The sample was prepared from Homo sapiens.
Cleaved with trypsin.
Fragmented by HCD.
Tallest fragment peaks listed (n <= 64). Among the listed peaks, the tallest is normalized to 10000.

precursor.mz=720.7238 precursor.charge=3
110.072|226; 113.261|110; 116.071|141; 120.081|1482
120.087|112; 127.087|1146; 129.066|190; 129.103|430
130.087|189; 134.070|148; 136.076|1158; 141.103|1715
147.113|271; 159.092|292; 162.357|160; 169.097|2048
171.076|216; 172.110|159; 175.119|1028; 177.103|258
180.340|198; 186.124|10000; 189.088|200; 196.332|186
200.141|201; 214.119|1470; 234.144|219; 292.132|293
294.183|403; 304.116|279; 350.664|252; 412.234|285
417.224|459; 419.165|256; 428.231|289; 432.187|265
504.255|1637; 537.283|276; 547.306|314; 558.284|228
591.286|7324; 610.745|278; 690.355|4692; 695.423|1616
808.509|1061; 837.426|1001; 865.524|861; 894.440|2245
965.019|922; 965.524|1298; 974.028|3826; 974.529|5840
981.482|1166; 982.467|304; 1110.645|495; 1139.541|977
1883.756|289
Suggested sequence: NVPSARLGLLGTSGFVSSNQR (prob. 99%)
Modified residues: none | Formula: C92H154N30O30 | Calculated mass: 2159.1447 Da | Precursor error: +2.2 ppm | Explained intensity: 73% | Cleavages seen: 10 of 20 | Source protein: Protein Smaug homolog 1 (SAMD4A, Q9UPU9) | Observed mass: 2159.150 Da | Stretches of unproven order: N1-V2, P3-L10, G11-T12, N19-Q20
Fragment matches:
* 175.12 = y1
* 417.22 = y3
* 504.26 = y4
* 591.29 = y5
* 690.36 = y6
* 837.43 = y7
* 894.44 = y8
* 981.48 = y9
* 1139.54 = y11
* 974.03 = y19^2
* 214.12 = b2
* 965.02 = y19-H2O^2
* 965.52 = y19-NH3^2
* 186.12 = a2
* 171.08 = TS-H2O internal
* 189.09 = TS internal
* 292.13 = SGF internal
* 412.23 = PSAR internal
* 120.08 = imm(F)
* 974.53 = y19^2+i